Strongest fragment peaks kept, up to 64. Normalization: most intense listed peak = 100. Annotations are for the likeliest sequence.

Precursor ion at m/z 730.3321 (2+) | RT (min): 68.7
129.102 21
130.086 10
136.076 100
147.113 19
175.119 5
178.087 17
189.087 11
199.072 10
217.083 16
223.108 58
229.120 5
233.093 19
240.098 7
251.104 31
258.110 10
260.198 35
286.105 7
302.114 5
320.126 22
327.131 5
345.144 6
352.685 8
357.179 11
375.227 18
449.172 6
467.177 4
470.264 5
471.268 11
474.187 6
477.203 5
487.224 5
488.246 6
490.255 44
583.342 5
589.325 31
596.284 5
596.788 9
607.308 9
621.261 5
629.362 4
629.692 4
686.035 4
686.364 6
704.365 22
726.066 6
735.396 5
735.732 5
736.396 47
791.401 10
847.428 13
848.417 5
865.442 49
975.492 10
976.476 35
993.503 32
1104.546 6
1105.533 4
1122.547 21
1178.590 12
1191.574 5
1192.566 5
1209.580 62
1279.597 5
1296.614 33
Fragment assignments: y1 147.11; y2 260.20; y3 375.23; y4 490.26; y5 589.33; y6 736.40; y7 865.44; y8 993.50; y9 1122.55; y10 1209.58; y11 1296.61; b2 251.10; b4 467.18; y1-H2O 129.10; y1-NH3 130.09; y7-H2O 847.43; y7-NH3 848.42; y8-H2O 975.49; y8-NH3 976.48; y8-H2O++ 488.25; y9-H2O 1104.55; y9-NH3 1105.53; y10-H2O 1191.57; y10-NH3 1192.57; y10-H2O++ 596.28; y10-NH3++ 596.79; y11-NH3 1279.60; b2-H2O 233.09; b3-H2O 320.13; b4-H2O 449.17; a2 223.11; internal SE-CO 189.09; internal SE-H2O 199.07; internal SE 217.08; internal DL 229.12; internal EQ-H2O 240.10; internal EQ 258.11; internal SEQ-H2O 327.13; internal SEQ 345.14; internal SEQE 474.19; internal FVDD 477.20; immonium Y 136.08
Interpretation: YSSEQEFVDDLK
ID confidence: almost certain, 99%
Calculated monoisotopic mass: 1458.6515 Da; Precursor mass error: -1.2 ppm; Matched intensity: 83%; Bond coverage: 11 of 11; Observed mass: 1458.650 Da; Order not shown by the fragments: none

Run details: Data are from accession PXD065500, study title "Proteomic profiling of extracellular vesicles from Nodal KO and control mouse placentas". The sample was prepared from Mus musculus. Recorded for this sample: material: placental extracellular vesicles; time: embryonic day 10.5; extract: size exclusion chromatography EVs, gel band. Digestion enzyme: trypsin. The peptides were measured on Orbitrap Fusion.